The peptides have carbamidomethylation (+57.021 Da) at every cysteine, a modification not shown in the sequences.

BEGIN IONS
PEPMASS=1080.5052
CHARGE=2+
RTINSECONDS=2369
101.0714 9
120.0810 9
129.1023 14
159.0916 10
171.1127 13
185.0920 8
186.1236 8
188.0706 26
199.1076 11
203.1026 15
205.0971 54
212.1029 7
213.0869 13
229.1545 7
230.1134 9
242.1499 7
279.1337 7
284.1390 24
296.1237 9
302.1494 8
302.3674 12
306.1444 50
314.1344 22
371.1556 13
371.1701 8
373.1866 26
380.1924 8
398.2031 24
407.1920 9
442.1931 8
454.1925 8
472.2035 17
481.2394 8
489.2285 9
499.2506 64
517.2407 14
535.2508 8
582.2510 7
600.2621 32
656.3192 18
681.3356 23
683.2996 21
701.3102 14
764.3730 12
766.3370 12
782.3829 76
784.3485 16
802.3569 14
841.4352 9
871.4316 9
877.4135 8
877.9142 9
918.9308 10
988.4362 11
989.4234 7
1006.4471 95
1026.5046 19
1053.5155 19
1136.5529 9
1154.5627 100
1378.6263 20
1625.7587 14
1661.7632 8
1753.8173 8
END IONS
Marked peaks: 205.0971 y1 +W, 306.1444 y2 +T, 407.1920 y3 +T, 535.2508 y4 +Q, 1006.4471 y9, 1378.6263 y12 +PFQ, 1661.7632 y14 +PW, 199.1076 b2 +TP, 314.1344 b3 +D, 371.1556 b4 +G, 499.2506 b5 +K, 782.3829 b7 +PW, 1026.5046 b9 +PF, 1154.5627 b10 +Q, 1625.7587 b15, 1753.8173 b16 +Q, 877.4135 b16++, 517.2407 y4-H2O, 988.4362 y9-H2O, 989.4234 y9-NH3, 296.1237 b3-H2O, 481.2394 b5-H2O, 764.3730 b7-H2O, 1136.5529 b10-H2O, 918.9308 b17-H2O++, 171.1127 a2, 185.0920 int PD-CO, 186.1236 int GK, 203.1026 int TT, 212.1029 int QT-H2O, 213.0869 int PD, 230.1134 int QT, 284.1390 int PW, 373.1866 int PFQ, 398.2031 int PDGK, 472.2035 int PGSTE, 600.2621 int PGSTEQ, 656.3192 int PWPFQ, 681.3356 int PDGKPW, 101.0714 imm. Q, 120.0810 imm. F, 159.0916 imm. W, 877.9142 b16++ isotope
First choice: TPDGKPWPFQPGSTEQTTW
ID confidence: 99%
Other contenders: none
Formula: C99H138N24O31; Error: -0.1 ppm; Cleavages seen: 11 of 18; Neutral mass: 2158.996 Da; Peptide ends: one end was not made by the enzyme; Stretches of unproven order: T1-P2, P6-W7, P8-F9, P11-E15

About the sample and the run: Source species: Legionella pneumophila. Proteolytic enzyme: trypsin. Instrument = Q Exactive; fragmentation = HCD.